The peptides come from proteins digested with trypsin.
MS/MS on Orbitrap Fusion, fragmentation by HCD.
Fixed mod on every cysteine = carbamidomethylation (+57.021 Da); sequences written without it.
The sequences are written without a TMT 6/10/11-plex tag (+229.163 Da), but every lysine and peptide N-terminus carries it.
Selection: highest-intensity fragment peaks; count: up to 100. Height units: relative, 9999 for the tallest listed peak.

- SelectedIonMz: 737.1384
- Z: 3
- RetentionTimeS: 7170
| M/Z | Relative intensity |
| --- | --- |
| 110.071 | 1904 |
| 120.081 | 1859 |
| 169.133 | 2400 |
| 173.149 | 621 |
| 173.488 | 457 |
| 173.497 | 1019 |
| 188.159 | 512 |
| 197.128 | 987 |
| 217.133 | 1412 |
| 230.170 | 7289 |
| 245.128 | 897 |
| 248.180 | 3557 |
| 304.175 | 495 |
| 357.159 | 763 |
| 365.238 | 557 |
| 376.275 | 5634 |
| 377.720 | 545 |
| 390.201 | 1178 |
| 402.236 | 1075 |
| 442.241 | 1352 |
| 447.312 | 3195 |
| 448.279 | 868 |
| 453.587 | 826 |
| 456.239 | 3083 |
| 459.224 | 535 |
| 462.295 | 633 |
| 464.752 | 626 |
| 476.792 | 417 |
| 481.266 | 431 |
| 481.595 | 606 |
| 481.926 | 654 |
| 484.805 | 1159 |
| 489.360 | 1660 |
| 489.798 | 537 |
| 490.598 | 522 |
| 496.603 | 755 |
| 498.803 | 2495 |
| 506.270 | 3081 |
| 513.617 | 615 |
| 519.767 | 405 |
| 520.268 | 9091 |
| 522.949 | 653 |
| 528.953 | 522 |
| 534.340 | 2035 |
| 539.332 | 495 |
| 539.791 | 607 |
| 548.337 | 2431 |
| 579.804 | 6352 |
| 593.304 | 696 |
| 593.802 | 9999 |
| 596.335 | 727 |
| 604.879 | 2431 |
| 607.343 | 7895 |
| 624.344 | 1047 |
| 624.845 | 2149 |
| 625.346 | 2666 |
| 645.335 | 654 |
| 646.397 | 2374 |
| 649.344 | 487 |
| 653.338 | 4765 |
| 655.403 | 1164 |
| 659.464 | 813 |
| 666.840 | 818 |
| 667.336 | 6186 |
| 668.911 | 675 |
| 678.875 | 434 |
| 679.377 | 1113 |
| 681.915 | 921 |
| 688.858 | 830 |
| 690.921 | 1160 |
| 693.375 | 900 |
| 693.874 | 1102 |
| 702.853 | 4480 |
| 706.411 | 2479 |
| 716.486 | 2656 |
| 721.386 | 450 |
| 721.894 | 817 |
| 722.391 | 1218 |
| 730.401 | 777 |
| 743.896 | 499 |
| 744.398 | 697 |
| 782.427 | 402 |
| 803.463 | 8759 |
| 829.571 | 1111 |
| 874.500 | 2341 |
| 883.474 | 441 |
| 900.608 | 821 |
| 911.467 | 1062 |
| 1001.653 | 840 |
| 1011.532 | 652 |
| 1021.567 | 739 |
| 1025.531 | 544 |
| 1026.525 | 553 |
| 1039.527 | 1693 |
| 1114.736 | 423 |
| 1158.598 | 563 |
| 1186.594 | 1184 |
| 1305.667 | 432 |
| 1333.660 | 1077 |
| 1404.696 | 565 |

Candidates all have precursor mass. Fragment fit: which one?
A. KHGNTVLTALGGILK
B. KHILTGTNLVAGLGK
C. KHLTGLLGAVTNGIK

Candidate A. Matched b and y fragment ions: 14 for A, 1 for B and 2 for C.

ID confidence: 0.99
Identified fragments:
m/z 110.071: immonium H
m/z 230.170: tag ion
m/z 376.275: y1
m/z 448.279: b4²⁺
m/z 489.360: y2
m/z 489.798: b5-H2O²⁺
m/z 498.803: b5²⁺
m/z 539.332: b6-H2O²⁺
m/z 548.337: b6²⁺
m/z 604.879: b7²⁺
m/z 646.397: b8-H2O²⁺
m/z 655.403: b8²⁺
m/z 659.464: y4
m/z 681.915: b9-H2O²⁺
m/z 690.921: b9²⁺
m/z 716.486: y5
m/z 829.571: y6
m/z 900.608: y7
m/z 1001.653: y8
m/z 1114.736: y9